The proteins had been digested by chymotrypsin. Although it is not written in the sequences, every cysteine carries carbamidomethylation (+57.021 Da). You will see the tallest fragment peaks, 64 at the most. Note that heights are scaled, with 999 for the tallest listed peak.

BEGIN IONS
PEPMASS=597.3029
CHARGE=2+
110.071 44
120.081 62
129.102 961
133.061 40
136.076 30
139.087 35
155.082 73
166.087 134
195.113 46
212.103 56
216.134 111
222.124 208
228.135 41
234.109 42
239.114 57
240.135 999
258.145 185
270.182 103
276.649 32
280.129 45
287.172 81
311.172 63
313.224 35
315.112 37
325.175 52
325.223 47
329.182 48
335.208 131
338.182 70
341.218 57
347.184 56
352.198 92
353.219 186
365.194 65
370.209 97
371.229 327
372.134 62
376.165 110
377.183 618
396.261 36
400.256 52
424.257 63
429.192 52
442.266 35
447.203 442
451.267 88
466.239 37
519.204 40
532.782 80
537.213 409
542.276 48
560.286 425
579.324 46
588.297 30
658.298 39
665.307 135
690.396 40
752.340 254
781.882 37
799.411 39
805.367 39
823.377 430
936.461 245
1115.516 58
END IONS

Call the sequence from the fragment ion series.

With a charge of 2+, the precursor at m/z 597.3029 amounts to 1192.591 Da as a neutral molecule.

The y series is read from the C-terminus and starts from water plus a proton (19.018):
y1 166.087: +147.069 = F
y? 280.129: +114.042 = a mass that would fit N, or G + G
y? 377.183: +97.054 = P
y? 537.213: +160.030 = C(+57.02)
y? 665.307: +128.094 = K
y? 752.340: +87.033 = S
y? 823.377: +71.037 = A
y? 936.461: +113.084 = L/I
Going from the last y ion to the whole peptide (MH+): 257.14 = a gap consistent with E + K, or R + T

Reading the b ions from the N-terminus, with a proton (1.007) as the start:
b2 258.145: +257.138 = a gap consistent with E + K, or R + T
b3 371.229: +113.084 = L/I
b4 442.266: +71.037 = A

These steps get as far as (257.138 Da)LASKCP(114.042 Da)F, leaving the gaps open. Mass does not tell L from I, so L stands for either.

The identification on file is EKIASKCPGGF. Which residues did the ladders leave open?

257.138 = EK (calculated 257.138)
114.042 = GG (calculated 114.043)
Total: 1192.591 Da calculated, 1192.591 Da from the precursor.

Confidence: secure
Marked peaks: y1+ at 166.087, y3+ at 280.129, y4+ at 377.183, y5+ at 537.213, y6+ at 665.307, y7+ at 752.340, y8+ at 823.377, y9+ at 936.461, y10++ at 532.782, b2+ at 258.145, b3+ at 371.229, b4+ at 442.266, y8-H2O+ at 805.367, b2-H2O+ at 240.135, b3-H2O+ at 353.219, b4-H2O+ at 424.257, b7-H2O+ at 799.411, precursor-H2O++ at 588.297, internal PG at 155.082, internal PGG at 212.103, internal SK at 216.134, internal ASK at 287.172, internal KIA at 313.224, internal CPG at 315.112, internal CPGG at 372.134, internal SKC at 376.165, internal KIAS at 400.256, internal ASKC at 447.203, imm F at 120.081